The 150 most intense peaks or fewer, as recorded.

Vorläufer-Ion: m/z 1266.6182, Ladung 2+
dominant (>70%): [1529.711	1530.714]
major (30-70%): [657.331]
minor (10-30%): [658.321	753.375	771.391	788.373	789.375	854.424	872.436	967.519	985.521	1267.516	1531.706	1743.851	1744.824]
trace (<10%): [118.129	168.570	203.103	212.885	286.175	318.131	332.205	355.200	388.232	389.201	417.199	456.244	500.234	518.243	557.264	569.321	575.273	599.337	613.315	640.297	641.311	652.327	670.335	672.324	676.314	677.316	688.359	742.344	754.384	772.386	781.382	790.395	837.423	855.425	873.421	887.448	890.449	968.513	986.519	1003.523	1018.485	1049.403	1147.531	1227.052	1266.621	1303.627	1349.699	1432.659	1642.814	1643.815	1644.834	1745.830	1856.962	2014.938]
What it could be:
- TTDVTGTITLPEGVEMVMPGDNVR (almost certain)
Mods: none; Calculated monoisotopic mass: 2531.2247 Da; Mass error: -1.1 ppm; Share of listed intensity explained: 69%; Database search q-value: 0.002; Precursor neutral mass: 2531.222 Da; Order not shown by the fragments: G13-V14, P19-D21, N22-R24
Ions assigned:
1529.71 → y14
1530.71 → y14 iso1
657.33 → y6
788.37 → y7
1531.71 → y14 iso2
771.39 → b8-H2O
872.44 → y16++
985.52 → b10-H2O
1743.85 → y16
789.38 → y7 iso1
1266.62 → prec++
1147.53 → y10
640.30 → y6-NH3
1642.81 → y15
1643.82 → y15 iso1
890.45 → b9
1018.49 → y9
388.23 → y3
676.31 → b7
1303.63 → y12
318.13 → b3
986.52 → b10-H2O iso1
887.45 → y8
575.27 → b6
557.26 → b6-H2O
1432.66 → y13
518.24 → b5
417.20 → b4
500.23 → b5-H2O
1003.52 → b10
677.32 → b7 iso1
203.10 → b2
1856.96 → y17

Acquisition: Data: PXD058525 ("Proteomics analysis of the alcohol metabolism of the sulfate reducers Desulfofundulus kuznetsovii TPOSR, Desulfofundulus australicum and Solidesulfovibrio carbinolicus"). Sample details: organism: Desulfofundulus kuznetsovii; strain: TPOSR; material: cells; genotype: wild type; treatment: electron donor: lactate (control); dose: 20 mM; time: mid-exponential phase; setting: 55 °C. Proteolysis was carried out with trypsin. Mass spectrometer: Orbitrap Exploris 480. Fragmentation method: HCD.